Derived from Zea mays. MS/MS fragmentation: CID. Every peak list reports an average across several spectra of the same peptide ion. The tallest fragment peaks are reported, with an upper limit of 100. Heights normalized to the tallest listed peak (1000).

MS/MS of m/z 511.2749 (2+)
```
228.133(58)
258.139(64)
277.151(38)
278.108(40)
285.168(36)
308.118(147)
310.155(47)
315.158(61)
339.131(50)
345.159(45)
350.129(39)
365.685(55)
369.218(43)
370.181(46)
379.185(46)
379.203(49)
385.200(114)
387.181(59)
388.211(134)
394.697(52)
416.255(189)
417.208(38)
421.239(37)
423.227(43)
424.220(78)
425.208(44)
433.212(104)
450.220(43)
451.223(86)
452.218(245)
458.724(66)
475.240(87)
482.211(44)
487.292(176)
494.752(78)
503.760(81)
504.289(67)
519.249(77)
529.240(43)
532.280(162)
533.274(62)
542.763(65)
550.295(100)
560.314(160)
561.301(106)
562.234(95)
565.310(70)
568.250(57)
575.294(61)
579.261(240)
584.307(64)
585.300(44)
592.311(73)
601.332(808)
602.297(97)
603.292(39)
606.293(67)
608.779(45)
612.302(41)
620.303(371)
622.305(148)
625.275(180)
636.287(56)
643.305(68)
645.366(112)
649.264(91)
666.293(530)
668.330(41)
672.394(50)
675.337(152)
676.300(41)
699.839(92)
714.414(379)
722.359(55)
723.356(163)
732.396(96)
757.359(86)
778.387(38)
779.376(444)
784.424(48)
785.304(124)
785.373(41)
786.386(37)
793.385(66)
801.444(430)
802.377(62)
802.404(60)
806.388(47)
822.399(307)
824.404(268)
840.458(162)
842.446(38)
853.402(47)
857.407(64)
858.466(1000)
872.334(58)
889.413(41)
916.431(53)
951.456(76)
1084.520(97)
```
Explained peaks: {"858.466": "y8", "601.332": "y5", "801.444": "y7", "714.414": "y6", "416.255": "y3", "487.292": "y4", "840.458": "y8-H2O", "308.118": "b3", "584.307": "y5-NH3", "258.139": "int(GSL)", "315.158": "int(SLN)", "784.424": "y7-NH3", "585.300": "y5-NH3 13C", "285.168": "y2-H2O"}
ID: YGSLNALQR (secure, 99%)
Modifications: none | Share of listed intensity explained: 31% | Bonds covered: 6 of 8